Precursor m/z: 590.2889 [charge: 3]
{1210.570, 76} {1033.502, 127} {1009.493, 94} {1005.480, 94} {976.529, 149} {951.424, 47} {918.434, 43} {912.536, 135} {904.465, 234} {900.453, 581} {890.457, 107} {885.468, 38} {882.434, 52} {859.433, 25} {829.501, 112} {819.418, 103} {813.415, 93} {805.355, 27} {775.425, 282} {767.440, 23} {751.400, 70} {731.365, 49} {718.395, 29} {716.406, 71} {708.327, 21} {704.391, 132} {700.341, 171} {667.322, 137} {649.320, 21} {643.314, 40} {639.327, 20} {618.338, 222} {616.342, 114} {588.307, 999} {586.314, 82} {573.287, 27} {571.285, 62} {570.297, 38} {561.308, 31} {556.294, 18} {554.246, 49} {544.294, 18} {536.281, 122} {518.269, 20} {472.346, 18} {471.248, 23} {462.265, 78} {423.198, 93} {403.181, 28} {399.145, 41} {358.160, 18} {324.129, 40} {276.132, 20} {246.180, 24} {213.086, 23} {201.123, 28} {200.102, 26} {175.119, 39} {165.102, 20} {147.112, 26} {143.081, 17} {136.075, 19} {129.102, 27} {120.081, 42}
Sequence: N[Deamidated]HAVIMPDADIESTVR (0.98)
Elemental formula: C74H121N21O27S | Calculated monoisotopic mass: 1767.8461 Da | Share of listed intensity explained: 17% | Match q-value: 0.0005 | Measured neutral mass: 1767.845 Da
Fragment annotation:
mz,ion
175.119,y1
462.265,y4
704.391,y6
819.418,y7
890.457,y8
1005.480,y9
324.129,b3
423.198,b4
536.281,b5
667.322,b6
518.269,b5-H2O
639.327,a6

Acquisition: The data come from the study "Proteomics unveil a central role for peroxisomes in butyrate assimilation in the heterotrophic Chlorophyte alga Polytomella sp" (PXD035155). The sample comes from Polytomella sp. SAG 198.80. The sample: strain: SAG 198.80; material: cells; medium: HBP medium with butyrate (1 gC/L); time: exponential growth phase. The sample was digested using trypsin. Mass spectrometer used: Q Exactive HF.